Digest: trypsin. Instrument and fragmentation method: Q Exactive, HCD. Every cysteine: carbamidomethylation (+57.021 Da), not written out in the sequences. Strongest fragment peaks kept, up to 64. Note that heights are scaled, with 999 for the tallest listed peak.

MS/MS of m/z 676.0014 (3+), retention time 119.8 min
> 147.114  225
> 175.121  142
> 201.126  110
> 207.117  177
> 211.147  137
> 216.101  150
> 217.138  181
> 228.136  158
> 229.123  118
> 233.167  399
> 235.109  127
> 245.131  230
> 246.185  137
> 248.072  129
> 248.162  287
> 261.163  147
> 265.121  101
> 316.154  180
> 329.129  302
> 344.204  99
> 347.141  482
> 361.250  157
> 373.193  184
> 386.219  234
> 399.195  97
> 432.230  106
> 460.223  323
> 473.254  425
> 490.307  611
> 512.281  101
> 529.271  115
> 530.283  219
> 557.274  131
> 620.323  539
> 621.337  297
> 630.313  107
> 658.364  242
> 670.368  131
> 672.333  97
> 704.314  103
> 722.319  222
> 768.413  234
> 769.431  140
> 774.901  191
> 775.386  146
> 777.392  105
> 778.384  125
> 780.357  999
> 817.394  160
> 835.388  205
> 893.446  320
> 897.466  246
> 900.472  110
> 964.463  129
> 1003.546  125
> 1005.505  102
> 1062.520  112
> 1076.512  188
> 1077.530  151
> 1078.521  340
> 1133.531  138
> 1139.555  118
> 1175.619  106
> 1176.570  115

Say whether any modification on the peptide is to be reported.
No, none to report.

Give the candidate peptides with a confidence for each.
#1 YTLDGGDIINALCFSPNR: 99%

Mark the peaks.
780.357 is y6+, 620.323 is y5+, 473.254 is y4+, 1078.521 is y9+, 893.446 is y7+, 386.219 is y3+, 722.319 is b7+, 835.388 is b8+, 817.394 is b8-H2O+, 175.121 is y1+, 964.463 is y8+, 1062.520 is b10+, 265.121 is b2+

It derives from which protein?
Small ribosomal subunit protein RACK1 (RACK1, P63244), residues 228 to 245.

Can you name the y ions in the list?
y1, y3, y4, y5, y6, y7, y8 and y9.

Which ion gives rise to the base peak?
The peak at m/z 780.357 belongs to y6+, i.e. the last 6 residues (CFSPNR), charge 1+.

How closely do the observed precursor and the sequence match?
The calculated m/z is 675.9948, so the error is +9.8 ppm.